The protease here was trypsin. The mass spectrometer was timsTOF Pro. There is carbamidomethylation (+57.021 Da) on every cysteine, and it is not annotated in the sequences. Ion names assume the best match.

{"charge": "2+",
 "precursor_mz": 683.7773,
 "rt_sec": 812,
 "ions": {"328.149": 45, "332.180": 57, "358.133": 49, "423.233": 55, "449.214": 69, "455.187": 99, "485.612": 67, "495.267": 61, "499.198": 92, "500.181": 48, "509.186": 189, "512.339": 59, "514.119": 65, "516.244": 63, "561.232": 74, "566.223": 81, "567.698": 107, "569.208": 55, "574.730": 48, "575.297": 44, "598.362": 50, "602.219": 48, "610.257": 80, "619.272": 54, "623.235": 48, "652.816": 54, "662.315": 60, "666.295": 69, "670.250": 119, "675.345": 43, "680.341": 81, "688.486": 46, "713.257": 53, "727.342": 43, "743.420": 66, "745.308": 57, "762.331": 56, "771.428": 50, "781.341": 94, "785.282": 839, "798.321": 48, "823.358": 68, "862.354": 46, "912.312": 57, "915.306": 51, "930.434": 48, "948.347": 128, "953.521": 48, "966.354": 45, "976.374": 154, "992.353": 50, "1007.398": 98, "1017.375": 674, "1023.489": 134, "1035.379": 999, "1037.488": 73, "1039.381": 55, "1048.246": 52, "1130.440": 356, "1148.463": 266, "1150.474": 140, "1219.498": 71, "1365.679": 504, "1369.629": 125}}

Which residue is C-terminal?
E (glutamate).

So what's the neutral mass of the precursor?
Neutral mass: 1365.540 Da; formula: (m/z − 1.00728) × 2.

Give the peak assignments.
332.180 = y3+, 509.186 = b9-H2O++, 566.223 = b10-NH3++, 569.208 = b5+, 574.730 = b10++, 610.257 = b11++, 670.250 = b6+, 785.282 = b7+, 948.347 = b8+, 1017.375 = b9-H2O+, 1035.379 = b9+, 1130.440 = b10-H2O+, 1148.463 = b10+, 1219.498 = b11+

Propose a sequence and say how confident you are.
HMNADTDYSIAE
Confidence in the match: 0.99

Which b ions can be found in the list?
b5, b6, b7, b8, b9, b10 and b11.